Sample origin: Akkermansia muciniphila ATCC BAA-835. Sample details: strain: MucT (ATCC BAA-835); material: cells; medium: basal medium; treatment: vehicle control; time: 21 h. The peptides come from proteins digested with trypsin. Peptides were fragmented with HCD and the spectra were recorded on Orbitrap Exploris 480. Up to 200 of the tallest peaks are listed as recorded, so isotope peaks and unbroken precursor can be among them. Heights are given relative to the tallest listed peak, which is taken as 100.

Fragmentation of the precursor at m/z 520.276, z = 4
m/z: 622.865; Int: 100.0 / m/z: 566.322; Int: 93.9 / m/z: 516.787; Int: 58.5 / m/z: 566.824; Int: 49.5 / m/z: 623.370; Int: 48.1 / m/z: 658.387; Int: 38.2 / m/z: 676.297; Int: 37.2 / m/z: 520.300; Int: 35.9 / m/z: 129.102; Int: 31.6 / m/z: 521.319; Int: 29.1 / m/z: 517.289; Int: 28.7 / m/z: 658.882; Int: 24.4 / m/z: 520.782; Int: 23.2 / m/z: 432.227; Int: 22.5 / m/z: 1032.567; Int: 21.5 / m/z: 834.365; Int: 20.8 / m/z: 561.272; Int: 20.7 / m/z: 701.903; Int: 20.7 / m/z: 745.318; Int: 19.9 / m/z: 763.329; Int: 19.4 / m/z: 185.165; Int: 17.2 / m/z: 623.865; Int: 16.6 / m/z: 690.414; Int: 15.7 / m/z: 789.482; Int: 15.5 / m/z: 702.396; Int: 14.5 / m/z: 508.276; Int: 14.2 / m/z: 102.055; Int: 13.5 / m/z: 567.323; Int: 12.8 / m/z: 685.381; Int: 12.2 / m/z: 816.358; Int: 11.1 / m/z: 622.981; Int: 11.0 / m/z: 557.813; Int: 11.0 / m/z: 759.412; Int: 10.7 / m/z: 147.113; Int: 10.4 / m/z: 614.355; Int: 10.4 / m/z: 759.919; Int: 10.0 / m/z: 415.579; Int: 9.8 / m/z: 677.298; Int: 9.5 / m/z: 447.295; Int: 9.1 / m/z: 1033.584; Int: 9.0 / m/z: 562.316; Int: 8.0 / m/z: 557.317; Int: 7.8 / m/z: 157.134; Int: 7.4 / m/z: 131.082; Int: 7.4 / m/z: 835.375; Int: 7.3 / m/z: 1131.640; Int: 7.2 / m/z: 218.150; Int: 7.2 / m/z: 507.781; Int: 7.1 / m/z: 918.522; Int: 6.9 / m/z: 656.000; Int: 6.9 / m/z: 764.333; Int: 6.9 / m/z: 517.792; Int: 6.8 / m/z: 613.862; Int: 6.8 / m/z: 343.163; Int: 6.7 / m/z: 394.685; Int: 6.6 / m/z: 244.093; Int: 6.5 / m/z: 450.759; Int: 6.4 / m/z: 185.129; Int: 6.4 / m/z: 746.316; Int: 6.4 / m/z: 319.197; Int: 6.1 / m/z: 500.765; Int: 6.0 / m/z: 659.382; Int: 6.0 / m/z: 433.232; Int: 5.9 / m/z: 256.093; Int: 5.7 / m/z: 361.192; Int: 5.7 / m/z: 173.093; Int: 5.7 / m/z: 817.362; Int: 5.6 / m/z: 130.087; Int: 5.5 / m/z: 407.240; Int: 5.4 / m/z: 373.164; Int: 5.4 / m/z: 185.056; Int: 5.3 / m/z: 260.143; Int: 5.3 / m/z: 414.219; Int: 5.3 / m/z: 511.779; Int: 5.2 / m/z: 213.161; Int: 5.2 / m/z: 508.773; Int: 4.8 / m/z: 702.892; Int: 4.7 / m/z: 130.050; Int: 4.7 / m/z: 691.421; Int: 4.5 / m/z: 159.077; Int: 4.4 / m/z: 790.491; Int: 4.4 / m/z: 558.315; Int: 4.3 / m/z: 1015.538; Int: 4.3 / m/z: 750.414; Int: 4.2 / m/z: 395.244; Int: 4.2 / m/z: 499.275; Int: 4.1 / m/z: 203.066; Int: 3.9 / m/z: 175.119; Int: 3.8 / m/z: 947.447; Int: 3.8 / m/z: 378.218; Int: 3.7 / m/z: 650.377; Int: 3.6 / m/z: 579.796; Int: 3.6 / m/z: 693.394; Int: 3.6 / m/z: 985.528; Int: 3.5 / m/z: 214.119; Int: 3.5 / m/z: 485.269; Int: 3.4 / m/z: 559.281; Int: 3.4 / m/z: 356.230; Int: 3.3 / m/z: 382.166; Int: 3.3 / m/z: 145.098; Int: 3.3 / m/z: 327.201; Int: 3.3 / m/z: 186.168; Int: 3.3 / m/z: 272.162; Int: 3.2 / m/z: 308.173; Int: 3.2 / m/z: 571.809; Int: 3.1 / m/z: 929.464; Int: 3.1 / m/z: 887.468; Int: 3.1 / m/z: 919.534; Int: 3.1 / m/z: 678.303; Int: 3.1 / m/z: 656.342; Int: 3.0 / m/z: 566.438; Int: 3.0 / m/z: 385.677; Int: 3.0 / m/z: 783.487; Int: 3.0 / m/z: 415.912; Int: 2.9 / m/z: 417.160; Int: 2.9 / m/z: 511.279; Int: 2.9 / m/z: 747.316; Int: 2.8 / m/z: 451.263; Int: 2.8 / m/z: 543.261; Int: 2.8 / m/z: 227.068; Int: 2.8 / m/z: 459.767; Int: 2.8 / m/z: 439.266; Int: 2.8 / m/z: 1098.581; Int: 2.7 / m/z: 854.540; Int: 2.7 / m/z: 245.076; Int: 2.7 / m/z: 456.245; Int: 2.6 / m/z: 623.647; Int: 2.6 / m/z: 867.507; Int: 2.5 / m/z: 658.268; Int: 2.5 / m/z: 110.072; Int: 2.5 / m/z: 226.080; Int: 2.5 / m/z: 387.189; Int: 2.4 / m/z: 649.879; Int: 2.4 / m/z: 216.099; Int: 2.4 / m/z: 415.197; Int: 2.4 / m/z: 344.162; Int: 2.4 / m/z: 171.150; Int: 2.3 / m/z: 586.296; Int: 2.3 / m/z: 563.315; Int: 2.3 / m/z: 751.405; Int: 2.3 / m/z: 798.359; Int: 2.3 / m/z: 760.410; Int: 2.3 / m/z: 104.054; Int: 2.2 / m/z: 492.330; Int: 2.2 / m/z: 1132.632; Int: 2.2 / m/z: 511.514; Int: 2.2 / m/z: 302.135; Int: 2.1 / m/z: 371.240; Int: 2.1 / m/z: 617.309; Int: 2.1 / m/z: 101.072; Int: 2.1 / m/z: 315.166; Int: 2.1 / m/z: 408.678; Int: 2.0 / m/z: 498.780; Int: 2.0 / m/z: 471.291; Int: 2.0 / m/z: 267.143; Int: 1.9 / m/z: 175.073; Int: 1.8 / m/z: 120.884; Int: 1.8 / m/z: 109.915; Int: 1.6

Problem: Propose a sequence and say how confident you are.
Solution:
1) KMTAEDSALVNEVKDKTAK	99%

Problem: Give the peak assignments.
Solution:
147.113 → y1
218.150 → y2
319.197 → y3
447.295 → y4
562.316 → y5
690.414 → y6
789.482 → y7
395.244 → y7^2
918.522 → y8
459.767 → y8^2
1032.567 → y9
516.787 → y9^2
1131.640 → y10
566.322 → y10^2
622.865 → y11^2
415.579 → y11^3
658.387 → y12^2
701.903 → y13^2
759.412 → y14^2
260.143 → b2
361.192 → b3
432.227 → b4
561.272 → b5
676.297 → b6
763.329 → b7
382.166 → b7^2
834.365 → b8
947.447 → b9
129.102 → y1-H2O
130.087 → y1-NH3
450.759 → y8-H2O^2
1015.538 → y9-NH3
507.781 → y9-H2O^2
508.276 → y9-NH3^2
557.317 → y10-H2O^2
557.813 → y10-NH3^2
613.862 → y11-H2O^2
614.355 → y11-NH3^2
649.879 → y12-NH3^2
693.394 → y13-NH3^2
750.414 → y14-H2O^2
344.162 → b3-NH3
414.219 → b4-H2O
415.197 → b4-NH3
543.261 → b5-H2O
745.318 → b7-H2O
373.164 → b7-H2O^2
816.358 → b8-H2O
408.678 → b8-H2O^2
131.082 → internal SA-CO
145.098 → internal TA-CO
157.134 → internal AL-CO
159.077 → internal SA
173.093 → internal TA
175.073 → internal DS-CO
185.056 → internal DS-H2O
185.129 → internal AL
185.165 → internal LV-CO
203.066 → internal DS
213.161 → internal LV
214.119 → internal VN
216.099 → internal NE-CO
226.080 → internal NE-H2O
227.068 → internal ED-H2O
244.093 → internal NE
245.076 → internal ED
272.162 → internal SAL
302.135 → internal TAE
327.201 → internal LVN
343.163 → internal VNE
387.189 → internal DSAL
417.160 → internal TAED
456.245 → internal LVNE
471.291 → internal VKDK
102.055 → E immonium
104.054 → M immonium
186.168 → internal LV-CO 13C
415.912 → y11^3 13C
433.232 → b4 13C
451.263 → y8-H2O^2 13C
508.773 → y9-NH3^2 13C
517.289 → y9^2 13C
517.792 → y9^2 13C2
558.315 → y10-NH3^2 13C
563.315 → y5 13C
566.824 → y10^2 13C
567.323 → y10^2 13C2
623.370 → y11^2 13C
623.865 → y11^2 13C2
650.377 → y12-NH3^2 13C
677.298 → b6 13C
678.303 → b6 13C2
691.421 → y6 13C
746.316 → b7-H2O 13C
747.316 → b7-H2O 13C2
759.919 → y14^2 13C
764.333 → b7 13C
790.491 → y7 13C
817.362 → b8-H2O 13C
835.375 → b8 13C

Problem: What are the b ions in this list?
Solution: b2, b3, b4, b5, b6, b7, b8 and b9.

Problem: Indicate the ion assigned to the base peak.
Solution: Ion y11^2 is the peak at m/z 622.865: the last 11 residues (LVNEVKDKTAK), charge 2+.